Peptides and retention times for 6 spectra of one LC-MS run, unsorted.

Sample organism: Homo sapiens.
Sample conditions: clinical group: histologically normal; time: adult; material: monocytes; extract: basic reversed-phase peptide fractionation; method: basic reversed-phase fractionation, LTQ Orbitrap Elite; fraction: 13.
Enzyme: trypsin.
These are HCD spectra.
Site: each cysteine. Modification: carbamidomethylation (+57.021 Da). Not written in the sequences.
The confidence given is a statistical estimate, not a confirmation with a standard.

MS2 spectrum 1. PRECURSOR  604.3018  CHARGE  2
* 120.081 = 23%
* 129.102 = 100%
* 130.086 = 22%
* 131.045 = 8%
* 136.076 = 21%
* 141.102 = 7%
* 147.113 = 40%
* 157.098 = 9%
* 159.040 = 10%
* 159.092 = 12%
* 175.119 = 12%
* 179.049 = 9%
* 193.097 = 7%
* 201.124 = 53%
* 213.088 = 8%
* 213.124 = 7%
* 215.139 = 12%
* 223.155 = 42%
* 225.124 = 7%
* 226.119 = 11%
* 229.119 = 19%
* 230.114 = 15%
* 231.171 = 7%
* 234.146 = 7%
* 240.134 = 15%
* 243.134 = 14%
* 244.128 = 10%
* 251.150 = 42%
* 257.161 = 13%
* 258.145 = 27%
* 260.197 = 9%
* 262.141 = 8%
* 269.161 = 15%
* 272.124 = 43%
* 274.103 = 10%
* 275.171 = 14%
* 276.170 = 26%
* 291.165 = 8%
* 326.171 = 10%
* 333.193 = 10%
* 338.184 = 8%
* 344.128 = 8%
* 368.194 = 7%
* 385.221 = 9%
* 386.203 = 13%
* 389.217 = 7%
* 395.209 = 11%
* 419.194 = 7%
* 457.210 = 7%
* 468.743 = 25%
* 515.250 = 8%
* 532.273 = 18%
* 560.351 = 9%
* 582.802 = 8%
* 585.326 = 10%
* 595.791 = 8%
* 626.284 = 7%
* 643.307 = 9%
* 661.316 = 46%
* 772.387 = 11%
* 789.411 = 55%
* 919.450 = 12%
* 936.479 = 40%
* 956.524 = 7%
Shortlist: {"(carb)-DIFKEEQQK": "99%"}
Interpreted peaks: 120.081 -> immonium F, 129.102 -> y1-H2O, 130.086 -> y1-NH3, 131.045 -> a1, 147.113 -> y1, 159.040 -> b1, 244.128 -> a2, 257.161 -> y2-H2O, 258.145 -> y2-NH3, 272.124 -> b2, 275.171 -> y2, 276.170 -> int(FK), 385.221 -> y3-H2O, 386.203 -> y3-NH3, 395.209 -> y6 2+, 419.194 -> b3, 468.743 -> y7 2+, 515.250 -> y4-NH3, 532.273 -> y4, 595.791 -> parent-NH3 2+, 643.307 -> y5-H2O, 661.316 -> y5, 772.387 -> y6-NH3, 789.411 -> y6, 919.450 -> y7-NH3, 936.479 -> y7
Retention time: 27.0 min

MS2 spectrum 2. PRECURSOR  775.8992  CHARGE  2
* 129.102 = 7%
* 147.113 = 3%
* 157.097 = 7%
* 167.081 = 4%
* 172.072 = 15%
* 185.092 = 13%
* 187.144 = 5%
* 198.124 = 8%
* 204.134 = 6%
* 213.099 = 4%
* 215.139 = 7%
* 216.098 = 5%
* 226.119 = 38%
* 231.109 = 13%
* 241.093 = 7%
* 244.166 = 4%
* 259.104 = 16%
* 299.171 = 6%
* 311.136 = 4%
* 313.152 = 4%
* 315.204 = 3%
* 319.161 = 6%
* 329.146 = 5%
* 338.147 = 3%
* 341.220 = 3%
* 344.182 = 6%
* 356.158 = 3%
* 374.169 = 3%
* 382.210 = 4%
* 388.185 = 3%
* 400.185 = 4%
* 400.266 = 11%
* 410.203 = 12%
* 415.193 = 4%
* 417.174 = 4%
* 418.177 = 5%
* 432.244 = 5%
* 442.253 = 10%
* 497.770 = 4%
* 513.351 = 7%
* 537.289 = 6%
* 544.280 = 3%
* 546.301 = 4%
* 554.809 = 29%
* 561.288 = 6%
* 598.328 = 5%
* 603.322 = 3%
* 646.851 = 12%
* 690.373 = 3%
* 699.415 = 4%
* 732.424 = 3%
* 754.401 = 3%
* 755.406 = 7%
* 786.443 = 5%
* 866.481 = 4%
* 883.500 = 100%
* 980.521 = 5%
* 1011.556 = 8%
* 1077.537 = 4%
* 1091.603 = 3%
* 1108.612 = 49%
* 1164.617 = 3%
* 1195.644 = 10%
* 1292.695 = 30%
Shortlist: {"(carb)-AGSPSPQPSGELPRK": "99%"}
Interpreted peaks: 129.102 -> y1-H2O, 147.113 -> y1, 157.097 -> int(SP-CO), 167.081 -> int(SP-H2O), 172.072 -> b2, 185.092 -> int(SP), 198.124 -> int(PQ-CO), 226.119 -> int(PQ), 231.109 -> a3, 241.093 -> b3-H2O, 259.104 -> b3, 313.152 -> int(SPQ), 329.146 -> int(GSPS), 338.147 -> b4-H2O, 356.158 -> b4, 400.266 -> y3, 410.203 -> int(PSPQ), 442.253 -> y8 2+, 497.770 -> y9-NH3 2+, 513.351 -> y4, 546.301 -> y10-NH3 2+, 554.809 -> y10 2+, 598.328 -> y11 2+, 646.851 -> y12 2+, 690.373 -> y13 2+, 699.415 -> y6, 786.443 -> y7, 866.481 -> y8-NH3, 883.500 -> y8, 1011.556 -> y9, 1108.612 -> y10, 1195.644 -> y11, 1292.695 -> y12
Retention time: 17.1 min

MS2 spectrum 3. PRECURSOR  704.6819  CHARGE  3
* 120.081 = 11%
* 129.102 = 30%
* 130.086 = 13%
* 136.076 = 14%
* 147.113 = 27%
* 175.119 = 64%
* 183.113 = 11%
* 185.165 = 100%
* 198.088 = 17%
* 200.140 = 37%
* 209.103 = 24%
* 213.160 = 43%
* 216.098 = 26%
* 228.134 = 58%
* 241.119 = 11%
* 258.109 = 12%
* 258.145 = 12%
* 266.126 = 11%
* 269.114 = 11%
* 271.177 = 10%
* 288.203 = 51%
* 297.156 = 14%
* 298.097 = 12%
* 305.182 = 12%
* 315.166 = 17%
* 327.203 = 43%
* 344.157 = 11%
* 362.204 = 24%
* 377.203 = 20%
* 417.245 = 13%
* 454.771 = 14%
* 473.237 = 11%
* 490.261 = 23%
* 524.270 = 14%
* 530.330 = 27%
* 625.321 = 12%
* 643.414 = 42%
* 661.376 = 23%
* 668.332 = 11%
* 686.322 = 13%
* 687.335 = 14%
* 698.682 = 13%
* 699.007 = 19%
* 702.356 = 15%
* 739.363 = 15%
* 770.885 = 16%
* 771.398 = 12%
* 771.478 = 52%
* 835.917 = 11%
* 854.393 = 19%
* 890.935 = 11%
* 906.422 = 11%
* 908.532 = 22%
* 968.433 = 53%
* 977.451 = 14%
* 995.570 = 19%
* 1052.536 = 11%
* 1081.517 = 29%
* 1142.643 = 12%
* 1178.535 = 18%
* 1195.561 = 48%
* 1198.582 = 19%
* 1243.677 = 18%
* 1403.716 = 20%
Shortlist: {"QSVQEHCTFSHQLLELR": "99%"}
Interpreted peaks: 120.081 -> immonium F, 175.119 -> y1, 198.088 -> b2-H2O, 216.098 -> b2, 271.177 -> y2-NH3, 288.203 -> y2, 297.156 -> b3-H2O, 315.166 -> b3, 417.245 -> y3, 454.771 -> y7 2+, 530.330 -> y4, 643.414 -> y5, 698.682 -> parent-H2O 3+, 699.007 -> parent-NH3 3+, 702.356 -> y11 2+, 770.885 -> y12 2+, 771.478 -> y6, 890.935 -> y14-NH3 2+, 908.532 -> y7, 995.570 -> y8, 1142.643 -> y9, 1243.677 -> y10, 1403.716 -> y11
Retention time: 36.3 min

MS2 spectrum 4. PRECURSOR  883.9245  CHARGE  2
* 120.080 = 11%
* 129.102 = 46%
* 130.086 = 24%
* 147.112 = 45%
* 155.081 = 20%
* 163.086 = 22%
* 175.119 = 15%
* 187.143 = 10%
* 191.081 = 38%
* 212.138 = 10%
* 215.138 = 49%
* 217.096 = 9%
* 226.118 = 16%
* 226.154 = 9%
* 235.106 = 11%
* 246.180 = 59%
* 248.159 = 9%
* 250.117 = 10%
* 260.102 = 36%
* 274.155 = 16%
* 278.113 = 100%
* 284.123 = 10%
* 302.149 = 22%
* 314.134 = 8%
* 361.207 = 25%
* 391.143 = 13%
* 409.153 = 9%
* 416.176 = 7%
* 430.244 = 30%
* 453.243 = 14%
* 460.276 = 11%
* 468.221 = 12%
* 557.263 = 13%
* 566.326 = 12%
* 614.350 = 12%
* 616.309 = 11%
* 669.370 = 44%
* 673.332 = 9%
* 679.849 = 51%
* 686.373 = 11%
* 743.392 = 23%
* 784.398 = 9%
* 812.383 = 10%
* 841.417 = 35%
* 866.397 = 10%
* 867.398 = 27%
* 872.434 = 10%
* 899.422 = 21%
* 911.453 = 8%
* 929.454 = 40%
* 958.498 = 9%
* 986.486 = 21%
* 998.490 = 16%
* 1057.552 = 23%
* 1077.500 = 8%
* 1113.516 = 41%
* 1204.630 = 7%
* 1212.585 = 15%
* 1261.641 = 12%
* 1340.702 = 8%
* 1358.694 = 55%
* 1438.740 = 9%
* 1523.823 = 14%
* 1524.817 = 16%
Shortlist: {"(carb)-FSMPGFKGEGPEVDVK": "99%"}
Interpreted peaks: 120.080 -> immonium F, 129.102 -> y1-H2O, 130.086 -> y1-NH3, 147.112 -> y1, 155.081 -> int(PG), 163.086 -> a1, 191.081 -> b1, 246.180 -> y2, 250.117 -> a2, 260.102 -> b2-H2O, 278.113 -> b2, 284.123 -> int(EGP), 302.149 -> int(PGF), 361.207 -> y3, 391.143 -> b3-H2O, 409.153 -> b3, 430.244 -> int(PGFK), 460.276 -> y4, 616.309 -> int(PGFKGE), 679.849 -> y13 2+, 686.373 -> y6, 743.392 -> y7, 872.434 -> y8, 911.453 -> y9-H2O, 929.454 -> y9, 1057.552 -> y10, 1261.641 -> y12, 1358.694 -> y13
Retention time: 55.6 min

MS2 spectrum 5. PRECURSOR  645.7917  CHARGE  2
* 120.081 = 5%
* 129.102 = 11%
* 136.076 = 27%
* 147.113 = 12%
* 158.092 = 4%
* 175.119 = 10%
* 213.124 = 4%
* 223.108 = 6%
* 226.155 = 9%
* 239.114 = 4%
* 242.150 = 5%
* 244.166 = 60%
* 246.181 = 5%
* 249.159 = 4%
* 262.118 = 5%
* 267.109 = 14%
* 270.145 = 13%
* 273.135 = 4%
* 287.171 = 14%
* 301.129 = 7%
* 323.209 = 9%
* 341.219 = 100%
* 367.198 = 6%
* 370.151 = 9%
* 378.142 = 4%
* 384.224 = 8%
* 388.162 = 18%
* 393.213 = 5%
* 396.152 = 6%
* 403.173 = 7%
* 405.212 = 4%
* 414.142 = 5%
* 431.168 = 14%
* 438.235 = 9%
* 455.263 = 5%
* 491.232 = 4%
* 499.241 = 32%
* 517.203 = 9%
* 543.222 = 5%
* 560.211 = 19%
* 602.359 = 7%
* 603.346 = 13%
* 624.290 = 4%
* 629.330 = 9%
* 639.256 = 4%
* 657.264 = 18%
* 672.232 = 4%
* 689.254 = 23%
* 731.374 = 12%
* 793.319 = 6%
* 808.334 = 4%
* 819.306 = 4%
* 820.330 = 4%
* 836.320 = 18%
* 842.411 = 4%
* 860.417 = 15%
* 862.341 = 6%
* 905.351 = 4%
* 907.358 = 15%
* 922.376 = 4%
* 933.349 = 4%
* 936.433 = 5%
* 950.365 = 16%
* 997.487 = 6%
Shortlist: {"(carb)-SYHEEFNPPK": "99%"}
Interpreted peaks: 120.081 -> immonium F, 129.102 -> y1-H2O, 136.076 -> immonium Y, 147.113 -> y1, 226.155 -> y2-H2O, 239.114 -> int(HE-CO), 244.166 -> y2, 262.118 -> int(FN), 267.109 -> int(HE), 273.135 -> int(YH-CO), 301.129 -> int(YH), 323.209 -> y3-H2O, 341.219 -> y3, 378.142 -> int(HEE-H2O), 396.152 -> int(HEE), 403.173 -> a3, 431.168 -> b3, 438.235 -> y4-NH3, 455.263 -> y4, 499.241 -> y8 2+, 543.222 -> int(HEEF), 560.211 -> b4, 689.254 -> b5, 731.374 -> y6, 836.320 -> b6, 842.411 -> y7-H2O, 860.417 -> y7, 922.376 -> a7, 950.365 -> b7
Retention time: 25.2 min

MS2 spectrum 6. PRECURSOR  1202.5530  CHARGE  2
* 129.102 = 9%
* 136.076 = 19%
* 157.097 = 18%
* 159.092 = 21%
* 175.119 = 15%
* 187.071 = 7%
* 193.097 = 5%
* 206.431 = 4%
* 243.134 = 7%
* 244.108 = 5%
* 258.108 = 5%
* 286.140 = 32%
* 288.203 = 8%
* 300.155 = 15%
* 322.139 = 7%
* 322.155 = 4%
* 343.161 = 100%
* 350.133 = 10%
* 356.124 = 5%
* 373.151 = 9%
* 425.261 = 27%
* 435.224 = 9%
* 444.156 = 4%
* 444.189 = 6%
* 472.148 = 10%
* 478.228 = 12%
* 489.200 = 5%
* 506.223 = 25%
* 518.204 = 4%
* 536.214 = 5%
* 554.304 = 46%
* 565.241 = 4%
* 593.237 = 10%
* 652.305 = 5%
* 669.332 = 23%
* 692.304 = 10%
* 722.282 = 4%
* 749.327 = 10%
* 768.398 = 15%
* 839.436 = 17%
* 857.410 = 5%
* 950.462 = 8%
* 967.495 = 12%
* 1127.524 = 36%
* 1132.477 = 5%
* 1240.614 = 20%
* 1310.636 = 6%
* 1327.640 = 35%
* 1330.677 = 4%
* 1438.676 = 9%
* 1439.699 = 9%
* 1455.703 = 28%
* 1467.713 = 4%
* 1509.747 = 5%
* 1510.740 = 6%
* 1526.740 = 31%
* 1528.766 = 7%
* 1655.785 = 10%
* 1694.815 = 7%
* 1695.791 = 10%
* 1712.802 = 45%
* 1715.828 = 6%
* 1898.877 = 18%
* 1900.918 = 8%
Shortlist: {"(carb)-LEGYWGEAQSLCQAVDEHLR": "99%"}
Interpreted peaks: 129.102 -> a1, 136.076 -> immonium Y, 157.097 -> b1, 159.092 -> immonium W, 175.119 -> y1, 187.071 -> int(EG), 244.108 -> int(WG), 258.108 -> int(GEA), 286.140 -> b2, 288.203 -> y2, 343.161 -> b3, 350.133 -> int(EGY), 373.151 -> int(WGE), 425.261 -> y3, 444.189 -> int(WGEA), 478.228 -> a4, 506.223 -> b4, 536.214 -> int(EGYW), 554.304 -> y4, 652.305 -> y5-NH3, 669.332 -> y5, 692.304 -> b5, 749.327 -> b6, 768.398 -> y6, 839.436 -> y7, 950.462 -> y8-NH3, 967.495 -> y8, 1127.524 -> y9, 1240.614 -> y10, 1327.640 -> y11, 1438.676 -> y12-NH3, 1455.703 -> y12, 1526.740 -> y13, 1655.785 -> y14, 1712.802 -> y15, 1898.877 -> y16
Retention time: 78.7 min